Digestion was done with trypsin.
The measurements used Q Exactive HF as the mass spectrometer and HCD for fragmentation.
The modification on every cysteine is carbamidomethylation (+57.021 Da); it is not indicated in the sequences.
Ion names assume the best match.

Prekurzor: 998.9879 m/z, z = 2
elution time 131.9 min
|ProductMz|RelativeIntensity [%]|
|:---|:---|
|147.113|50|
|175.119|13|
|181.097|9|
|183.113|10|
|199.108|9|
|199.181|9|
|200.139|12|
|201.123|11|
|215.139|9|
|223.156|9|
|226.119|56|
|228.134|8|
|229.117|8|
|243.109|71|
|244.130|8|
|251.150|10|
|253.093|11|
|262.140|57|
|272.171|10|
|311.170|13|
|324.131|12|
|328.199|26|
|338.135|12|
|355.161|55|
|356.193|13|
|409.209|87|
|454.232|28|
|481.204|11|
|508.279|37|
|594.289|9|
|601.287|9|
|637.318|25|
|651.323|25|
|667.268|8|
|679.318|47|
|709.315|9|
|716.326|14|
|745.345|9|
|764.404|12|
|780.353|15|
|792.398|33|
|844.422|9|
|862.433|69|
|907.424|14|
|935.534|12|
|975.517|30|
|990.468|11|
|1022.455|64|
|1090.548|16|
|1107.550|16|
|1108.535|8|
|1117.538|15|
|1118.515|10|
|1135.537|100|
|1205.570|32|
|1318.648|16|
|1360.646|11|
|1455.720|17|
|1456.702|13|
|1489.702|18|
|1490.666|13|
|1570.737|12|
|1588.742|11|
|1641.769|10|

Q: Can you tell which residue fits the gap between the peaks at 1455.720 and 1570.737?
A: The interval measures 115.017 and matches aspartate (D), residue mass 115.027.

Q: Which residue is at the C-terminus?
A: The residue is lysine (K).

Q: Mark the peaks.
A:
  147.113 y1
  200.139 int(NI-28)
  201.123 int(ID-28)
  223.156 int(HI-28)
  226.119 int(PQ)
  228.134 int(NI)
  229.117 int(ID)
  243.109 b3
  244.130 y2-18
  251.150 int(HI)
  253.093 int(DH)
  262.140 y2
  324.131 int(ADH)
  328.199 a4
  355.161 int(PQE)
  356.193 b4
  409.209 y3
  454.232 int(DLPQ)
  481.204 int(DHID)
  508.279 y4
  594.289 y10-18^2+
  637.318 y5
  651.323 y11-17^2+
  679.318 b7
  716.326 int(PQEVFD)
  745.345 b14^2+
  764.404 a8
  792.398 b8
  844.422 y7-18
  862.433 y7
  907.424 b9
  975.517 y8
  990.468 prec-17^2+
  1022.455 b10
  1090.548 y9
  1107.550 a11
  1117.538 b11-18
  1118.515 b11-17
  1135.537 b11
  1205.570 y10
  1318.648 y11
  1360.646 b13
  1455.720 y12
  1489.702 b14
  1570.737 y13
  1588.742 b15
  1641.769 y14

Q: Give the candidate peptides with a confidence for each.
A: AGNIADHIDDLPQEVFDK (99%)

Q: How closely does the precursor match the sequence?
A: theoretical_mz=998.9842; error=+3.7 ppm.